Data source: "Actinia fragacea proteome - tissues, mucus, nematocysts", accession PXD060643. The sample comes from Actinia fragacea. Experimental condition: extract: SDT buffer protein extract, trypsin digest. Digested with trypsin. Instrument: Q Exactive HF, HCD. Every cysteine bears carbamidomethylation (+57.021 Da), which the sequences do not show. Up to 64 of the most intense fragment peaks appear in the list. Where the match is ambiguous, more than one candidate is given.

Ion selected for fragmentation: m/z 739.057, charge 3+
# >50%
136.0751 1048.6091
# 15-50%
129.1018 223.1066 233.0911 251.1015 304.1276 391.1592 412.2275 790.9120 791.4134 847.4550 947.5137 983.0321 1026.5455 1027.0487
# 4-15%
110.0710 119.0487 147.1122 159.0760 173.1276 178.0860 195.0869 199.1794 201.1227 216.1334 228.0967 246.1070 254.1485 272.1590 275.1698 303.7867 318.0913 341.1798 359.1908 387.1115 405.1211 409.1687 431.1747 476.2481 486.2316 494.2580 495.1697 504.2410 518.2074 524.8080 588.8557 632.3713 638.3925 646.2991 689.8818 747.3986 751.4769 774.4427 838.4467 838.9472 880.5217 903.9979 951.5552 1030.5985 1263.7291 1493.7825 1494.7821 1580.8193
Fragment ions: 147.1122 -> y1 | 275.1698 -> y3 | 412.2275 -> y4 | 638.3925 -> y6 | 751.4769 -> y7 | 880.5217 -> y8 | 951.5552 -> y9 | 1048.6091 -> y10 | 524.8080 -> y10++ | 588.8557 -> y11++ | 1263.7291 -> y12 | 632.3713 -> y12++ | 689.8818 -> y13++ | 1493.7825 -> y14 | 747.3986 -> y14++ | 1580.8193 -> y15 | 790.9120 -> y15++ | 847.4550 -> y16++ | 903.9979 -> y17++ | 947.5137 -> y18++ | 983.0321 -> y19++ | 1026.5455 -> y20++ | 251.1015 -> b2 | 409.1687 -> b4 | 129.1018 -> y1-H2O | 201.1227 -> y2-NH3 | 1030.5985 -> y10-H2O | 838.4467 -> y16-H2O++ | 838.9472 -> y16-NH3++ | 233.0911 -> b2-H2O | 304.1276 -> b3-H2O | 391.1592 -> b4-H2O | 504.2410 -> b5-H2O | 223.1066 -> a2 | 159.0760 -> int SA | 195.0869 -> int HG | 216.1334 -> int SK | 228.0967 -> int SAS-H2O | 246.1070 -> int SAS | 254.1485 -> int ASI-H2O | 272.1590 -> int ASI | 318.0913 -> int SDD | 359.1908 -> int SASI | 405.1211 -> int SDDS | 431.1747 -> int ISDD | 110.0710 -> imm H | 136.0751 -> imm Y | 791.4134 -> y15++ M+1 | 1027.0487 -> y20++ M+1 | 1494.7821 -> y14 M+1
Best candidate: YSASIISDDSKPAELLLHGAK (very high)
Mods: none
Elemental formula: C98H159N25O33
Calculated monoisotopic mass: 2214.1532 Da
Backbone bonds with an ion: 18 of 20
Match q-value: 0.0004
Source protein: Uncharacterized protein LOC116296656 (LOC116296656, A0A6P8I6C6)
Residues: 61-81
Residues whose order the peaks leave open: G19-A20